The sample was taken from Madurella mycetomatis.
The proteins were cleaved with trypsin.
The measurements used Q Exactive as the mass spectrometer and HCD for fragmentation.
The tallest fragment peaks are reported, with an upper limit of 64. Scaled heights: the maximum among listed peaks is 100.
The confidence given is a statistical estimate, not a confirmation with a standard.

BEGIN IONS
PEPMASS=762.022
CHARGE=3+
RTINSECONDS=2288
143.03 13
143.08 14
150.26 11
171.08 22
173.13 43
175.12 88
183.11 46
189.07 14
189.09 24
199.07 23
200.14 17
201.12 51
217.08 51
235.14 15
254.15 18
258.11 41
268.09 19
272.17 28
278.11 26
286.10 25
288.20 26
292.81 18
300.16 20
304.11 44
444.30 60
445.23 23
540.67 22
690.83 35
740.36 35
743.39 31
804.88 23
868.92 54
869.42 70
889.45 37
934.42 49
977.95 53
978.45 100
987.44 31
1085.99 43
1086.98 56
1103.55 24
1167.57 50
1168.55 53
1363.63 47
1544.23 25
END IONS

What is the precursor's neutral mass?
It is 2283.044 Da, since (m/z − 1.00728) × 3 gives that value.

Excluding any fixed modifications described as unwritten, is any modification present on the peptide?
None to report.

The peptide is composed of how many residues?
Residues: 20.

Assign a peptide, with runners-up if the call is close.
{"ISESMGAEVYNVDENSDLRR": 0.99}

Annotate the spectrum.
mz,ion
173.13,a2
175.12,y1
183.11,b2-H2O
189.07,int(MG)
189.09,int(SE-CO)
199.07,int(SE-H2O)
201.12,b2
217.08,int(SE)
258.11,int(GAE)
278.11,int(YN)
286.10,int(SES-H2O)
300.16,int(AEV)
304.11,int(SES)
444.30,y3
445.23,y7++
690.83,y11++
740.36,y12++
743.39,y6-NH3
804.88,y13++
868.92,y15++
869.42,y15++ iso1
889.45,y7
934.42,y16++
977.95,y17++
978.45,y17++ iso1
987.44,y8-NH3
1085.99,y19++
1103.55,y9
1363.63,y11-NH3